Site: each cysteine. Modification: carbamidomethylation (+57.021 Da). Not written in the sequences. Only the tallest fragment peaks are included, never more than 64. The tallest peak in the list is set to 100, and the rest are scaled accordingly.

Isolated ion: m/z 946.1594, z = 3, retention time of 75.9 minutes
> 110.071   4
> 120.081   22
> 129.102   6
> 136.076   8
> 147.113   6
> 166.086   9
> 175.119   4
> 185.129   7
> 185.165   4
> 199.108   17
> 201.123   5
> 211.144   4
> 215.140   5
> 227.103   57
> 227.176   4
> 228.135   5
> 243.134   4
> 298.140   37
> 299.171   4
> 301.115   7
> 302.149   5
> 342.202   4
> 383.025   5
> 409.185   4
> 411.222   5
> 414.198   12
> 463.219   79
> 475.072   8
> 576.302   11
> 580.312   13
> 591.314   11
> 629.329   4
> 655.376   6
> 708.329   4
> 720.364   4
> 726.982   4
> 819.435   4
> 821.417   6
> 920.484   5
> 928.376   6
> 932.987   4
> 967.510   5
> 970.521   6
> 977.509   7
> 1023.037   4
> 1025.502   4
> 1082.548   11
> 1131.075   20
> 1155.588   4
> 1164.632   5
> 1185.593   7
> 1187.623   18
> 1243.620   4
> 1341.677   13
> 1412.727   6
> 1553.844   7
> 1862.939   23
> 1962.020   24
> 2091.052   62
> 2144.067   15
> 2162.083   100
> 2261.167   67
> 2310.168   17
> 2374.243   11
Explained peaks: 166.09 -> y1, 463.22 -> y4, 576.30 -> y5, 655.38 -> b6, 1185.59 -> b11, 1341.68 -> b13, 1553.84 -> b15, 1862.94 -> b18, 1962.02 -> b19, 2091.05 -> b20, 2162.08 -> b21, 2261.17 -> b22, 1131.08 -> b22++, 2374.24 -> b23, 1187.62 -> b23++, 1082.55 -> y21-H2O++, 2144.07 -> b21-H2O, 185.13 -> internal LA, 199.11 -> internal PE-CO, 211.14 -> internal IP, 215.14 -> internal EL-CO, 227.10 -> internal PE, 228.14 -> internal AGV, 243.13 -> internal EL, 298.14 -> internal PEA, 299.17 -> internal LAN, 301.12 -> internal AND, 409.19 -> internal VGHD, 411.22 -> internal IPEA, 414.20 -> internal LAND, 110.07 -> imm H, 120.08 -> imm F
Rank 1: KLANDIGCELAGVLVGHDVEAVIPEAF
Conf.: high, 90%
Could also be: n/a
Calculated mass: 2835.4477 Da; Precursor mass error: +3.1 ppm; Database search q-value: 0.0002; Termini: one end was not made by the enzyme

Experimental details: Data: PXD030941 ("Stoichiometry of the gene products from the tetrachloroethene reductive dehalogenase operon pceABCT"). Cell-free extracts and soluble and membrane fractions from cultures grown on H2 with tetrachloroethene were analysed by discovery shotgun proteomics. These runs guided peptide selection for a targeted, heavy-peptide quantification. The digestion used trypsin. Mass spectrometer: Orbitrap Exploris 480.